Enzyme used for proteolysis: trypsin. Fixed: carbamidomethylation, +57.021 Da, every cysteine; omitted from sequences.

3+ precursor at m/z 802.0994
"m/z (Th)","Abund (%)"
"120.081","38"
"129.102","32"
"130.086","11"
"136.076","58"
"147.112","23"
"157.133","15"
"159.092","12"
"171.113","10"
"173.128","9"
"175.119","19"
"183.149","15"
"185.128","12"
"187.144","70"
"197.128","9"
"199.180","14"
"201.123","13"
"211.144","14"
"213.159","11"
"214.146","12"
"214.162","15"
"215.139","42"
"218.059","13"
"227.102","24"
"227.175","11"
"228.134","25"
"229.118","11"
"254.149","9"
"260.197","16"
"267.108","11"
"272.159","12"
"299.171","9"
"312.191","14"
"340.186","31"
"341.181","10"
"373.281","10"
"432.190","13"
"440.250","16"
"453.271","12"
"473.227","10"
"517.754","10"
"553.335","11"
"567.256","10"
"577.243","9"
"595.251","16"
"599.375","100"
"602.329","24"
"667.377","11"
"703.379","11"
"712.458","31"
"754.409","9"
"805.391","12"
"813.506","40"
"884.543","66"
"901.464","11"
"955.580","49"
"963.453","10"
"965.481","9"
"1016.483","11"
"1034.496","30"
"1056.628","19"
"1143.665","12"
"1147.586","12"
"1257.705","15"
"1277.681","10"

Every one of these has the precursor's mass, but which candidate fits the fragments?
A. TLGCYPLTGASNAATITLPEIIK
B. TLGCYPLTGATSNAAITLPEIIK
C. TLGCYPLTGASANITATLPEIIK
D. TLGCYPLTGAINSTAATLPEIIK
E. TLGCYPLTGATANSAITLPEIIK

D, that is, TLGCYPLTGAINSTAATLPEIIK.

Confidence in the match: very high, 99%
Peak assignments:
ion	m/z
y1	147.112
y2	260.197
y3	373.281
y3^2+	187.144
y5	599.375
y6	712.458
y7	813.506
y8	884.543
y9	955.580
y10	1056.628
y11	1143.665
y12	1257.705
b2	215.139
b3	272.159
b4	432.190
b5	595.251
b7	805.391
b9	963.453
b10	1034.496
b11	1147.586
y1-18	129.102
y1-17	130.086
b2-18	197.128
b3-18	254.149
b5-18	577.243
b10-18	1016.483
a5	567.256
internal AI-28	157.133
internal LG	171.113
internal PL-28	183.149
internal AI	185.128
internal II-28	199.180
internal PL	211.144
internal GC	218.059
internal PE	227.102
internal II	227.175
internal IN	228.134
internal AIN	299.171
internal PLT	312.191
internal LPE	340.186
internal PLTGA	440.250
internal LPEI	453.271
internal PLTGAI	553.335
Y immonium	136.076